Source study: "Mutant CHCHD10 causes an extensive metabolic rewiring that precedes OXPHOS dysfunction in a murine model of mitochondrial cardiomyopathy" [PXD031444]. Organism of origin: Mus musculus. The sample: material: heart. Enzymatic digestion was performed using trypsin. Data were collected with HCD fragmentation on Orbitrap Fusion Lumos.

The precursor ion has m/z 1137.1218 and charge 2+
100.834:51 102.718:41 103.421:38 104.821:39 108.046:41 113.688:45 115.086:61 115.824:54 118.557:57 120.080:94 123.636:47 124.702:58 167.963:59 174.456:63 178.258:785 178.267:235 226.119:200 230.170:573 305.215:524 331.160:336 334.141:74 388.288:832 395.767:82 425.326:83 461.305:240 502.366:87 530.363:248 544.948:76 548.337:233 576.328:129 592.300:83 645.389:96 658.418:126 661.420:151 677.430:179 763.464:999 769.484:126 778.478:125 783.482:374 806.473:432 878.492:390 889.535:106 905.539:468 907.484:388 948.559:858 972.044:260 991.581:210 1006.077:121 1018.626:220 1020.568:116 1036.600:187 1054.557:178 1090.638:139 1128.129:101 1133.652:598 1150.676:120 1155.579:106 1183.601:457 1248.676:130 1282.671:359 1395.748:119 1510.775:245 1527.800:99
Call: FDDPK[TMTpro]FEVIDK[TMTpro]PQS
Reliability: confident, 99%
Modifications: a TMTpro tag on K5 and a TMTpro tag on K11
Theoretical neutral mass: 2272.2236 Da
Precursor mass error: +2.4 ppm
Intensity explained: 54%
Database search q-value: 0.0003
Protein: ATP synthase peripheral stalk subunit F6, mitochondrial (Atp5pf, P97450)
Location: 95-108
Neutral mass: 2272.229 Da
Order not fixed by the main ion series: F1-D2, P4-K5, Q13-S14
Fragment annotation:
100.834 51 ?
102.718 41 ?
103.421 38 ?
104.821 39 ?
108.046 41 ?
113.688 45 ?
115.086 61 ?
115.824 54 ?
118.557 57 ?
120.080 94 imm(F)
123.636 47 ?
124.702 58 ?
167.963 59 ?
174.456 63 ?
178.258 785 ?
178.267 235 ?
226.119 200 ?
230.170 573 ?
305.215 524 cleaved tag
331.160 336 y_3
334.141 74 ?
388.288 832 ?
395.767 82 ?
425.326 83 ?
461.305 240 ?
502.366 87 ?
530.363 248 ?
544.948 76 ?
548.337 233 ?
576.328 129 ?
592.300 83 b_7^2
645.389 96 internal-DPK[TMTpro]
658.418 126 internal-K[TMTpro]PQ
661.420 151 internal-IDK[TMTpro]
677.430 179 internal-PK[TMTpro]F
763.464 999 y_4
769.484 126 ?
778.478 125 ?
783.482 374 ?
806.473 432 internal-PK[TMTpro]FE
878.492 390 y_5
889.535 106 ?
905.539 468 internal-PK[TMTpro]FEV
907.484 388 b_5
948.559 858 y_11^2
972.044 260 b_11^2
991.581 210 y_6
1006.077 121 y_12^2
1018.626 220 internal-PK[TMTpro]FEVI
1020.568 116 b_12^2
1036.600 187 ?
1054.557 178 b_6
1090.638 139 y_7
1128.129 101 precursor-H2O^2
1133.652 598 ?
1150.676 120 ?
1155.579 106 ?
1183.601 457 b_7
1248.676 130 ?
1282.671 359 b_8
1395.748 119 b_9
1510.775 245 b_10
1527.800 99 ?